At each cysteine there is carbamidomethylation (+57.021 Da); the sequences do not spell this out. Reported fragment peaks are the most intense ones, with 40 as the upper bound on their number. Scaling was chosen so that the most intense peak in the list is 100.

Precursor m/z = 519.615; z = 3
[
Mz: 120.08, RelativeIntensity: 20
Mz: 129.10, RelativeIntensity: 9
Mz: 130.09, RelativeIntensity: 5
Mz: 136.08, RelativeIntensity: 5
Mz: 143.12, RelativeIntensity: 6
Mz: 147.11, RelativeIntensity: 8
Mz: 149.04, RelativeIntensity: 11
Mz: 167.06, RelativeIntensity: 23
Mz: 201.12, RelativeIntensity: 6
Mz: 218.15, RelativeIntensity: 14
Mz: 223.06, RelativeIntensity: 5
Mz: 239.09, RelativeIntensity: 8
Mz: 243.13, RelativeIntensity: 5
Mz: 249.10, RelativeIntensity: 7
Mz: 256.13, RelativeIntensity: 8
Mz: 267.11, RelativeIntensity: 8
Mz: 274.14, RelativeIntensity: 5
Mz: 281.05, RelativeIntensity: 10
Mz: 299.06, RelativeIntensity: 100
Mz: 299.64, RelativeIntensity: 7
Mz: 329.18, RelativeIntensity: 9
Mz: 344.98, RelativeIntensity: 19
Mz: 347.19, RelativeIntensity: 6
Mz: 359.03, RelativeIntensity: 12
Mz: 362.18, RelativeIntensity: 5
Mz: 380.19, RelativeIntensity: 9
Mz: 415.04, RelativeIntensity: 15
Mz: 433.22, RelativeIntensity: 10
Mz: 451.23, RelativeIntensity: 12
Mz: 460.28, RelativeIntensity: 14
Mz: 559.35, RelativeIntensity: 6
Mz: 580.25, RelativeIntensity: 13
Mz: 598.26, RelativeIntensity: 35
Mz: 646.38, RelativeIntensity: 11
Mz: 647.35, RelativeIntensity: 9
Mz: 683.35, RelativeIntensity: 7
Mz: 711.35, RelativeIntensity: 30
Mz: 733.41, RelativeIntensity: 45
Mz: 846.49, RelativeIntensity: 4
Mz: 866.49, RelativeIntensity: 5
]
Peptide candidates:
1. EHLAM[Oxidation]LLSSVLEAK 0.99
Explained intensity: 56% | Order not shown by the fragments: E1-H2
Marked peaks: 129.10 y1-H2O, 130.09 y1-NH3, 147.11 y1, 201.12 y2-NH3, 218.15 y2, 243.13 internal LE, 249.10 b2-H2O, 256.13 internal SSV-H2O, 267.11 b2, 274.14 internal SSV, 299.64 b5 2+, 329.18 y3-H2O, 347.19 y3, 362.18 b3-H2O, 380.19 b3, 433.22 b4-H2O, 451.23 b4, 460.28 y4, 559.35 y5, 580.25 b5-H2O, 598.26 b5, 646.38 y6, 647.35 b6-CH4SO, 683.35 a6, 711.35 b6, 733.41 y7, 846.49 y8

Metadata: The biological material was derived from Homo sapiens. Conditions of this sample: run type: fraction series; strain: HEK293; material: cells; dose: 250 µg peptide; fraction: 04. Protein cleavage by trypsin. Note that fragmentation was by HCD.